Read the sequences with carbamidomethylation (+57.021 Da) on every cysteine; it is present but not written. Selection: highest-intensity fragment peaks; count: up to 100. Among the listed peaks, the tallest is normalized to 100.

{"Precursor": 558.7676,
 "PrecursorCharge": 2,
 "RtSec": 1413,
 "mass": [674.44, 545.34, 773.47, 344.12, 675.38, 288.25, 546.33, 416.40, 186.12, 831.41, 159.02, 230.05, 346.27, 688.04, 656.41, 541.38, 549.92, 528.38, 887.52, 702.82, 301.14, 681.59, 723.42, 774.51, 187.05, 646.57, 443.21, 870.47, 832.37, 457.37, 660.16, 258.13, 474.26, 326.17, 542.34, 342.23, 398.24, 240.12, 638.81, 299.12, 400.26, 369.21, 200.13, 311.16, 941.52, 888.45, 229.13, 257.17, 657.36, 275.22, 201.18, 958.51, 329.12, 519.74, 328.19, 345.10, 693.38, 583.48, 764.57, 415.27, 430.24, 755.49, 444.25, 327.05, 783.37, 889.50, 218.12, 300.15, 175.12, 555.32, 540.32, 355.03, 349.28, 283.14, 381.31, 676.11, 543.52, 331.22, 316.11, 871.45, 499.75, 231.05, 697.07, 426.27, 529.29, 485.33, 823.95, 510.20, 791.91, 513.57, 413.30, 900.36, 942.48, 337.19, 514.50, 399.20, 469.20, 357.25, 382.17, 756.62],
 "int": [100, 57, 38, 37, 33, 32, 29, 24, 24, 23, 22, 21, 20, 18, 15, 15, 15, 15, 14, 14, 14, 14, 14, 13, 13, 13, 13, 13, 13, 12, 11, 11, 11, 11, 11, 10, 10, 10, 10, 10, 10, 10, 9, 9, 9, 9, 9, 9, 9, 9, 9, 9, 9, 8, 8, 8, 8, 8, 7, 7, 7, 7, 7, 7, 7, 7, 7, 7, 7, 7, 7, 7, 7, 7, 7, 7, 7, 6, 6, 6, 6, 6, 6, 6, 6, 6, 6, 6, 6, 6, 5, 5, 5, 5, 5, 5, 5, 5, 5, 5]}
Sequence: (+43.01)-DANVEAQAQK
Confidence: very likely
Modified residues: carbamylation on the N-terminus | Calculated mass: 1115.5207 Da | Error: -0.1 ppm | Intensity explained: 43% | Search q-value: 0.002 | Precursor neutral mass: 1115.521 Da | Order not shown by the fragments: Q9-K10
Ions assigned: 275.22: y2; 346.27: y3; 474.26: y4; 545.34: y5; 674.44: y6; 773.47: y7; 887.52: y8; 958.51: y9; 159.02: b1; 230.05: b2; 344.12: b3; 443.21: b4; 257.17: y2-18; 328.19: y3-18; 656.41: y6-18; 755.49: y7-18; 870.47: y8-17; 941.52: y9-17; 326.17: b3-18; 426.27: b4-17; 555.32: b5-17; 316.11: a3; 415.27: a4; 549.92: p-18^2; 675.38: y6 iso1; 774.51: y7 iso1; 871.45: y8-17 iso1; 888.45: y8 iso1

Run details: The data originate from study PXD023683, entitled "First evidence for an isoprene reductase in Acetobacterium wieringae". Recorded for this sample: organism: enrichment culture (Acetobacterium wieringae and Comamonas sp.); material: cells; medium: H2/bicarbonate minimal medium; treatment: isoprene; time: 10 days. Protease for the digest: trypsin. Acquired on Orbitrap Fusion Lumos with HCD. Fragment tolerance: 0.5 m/z.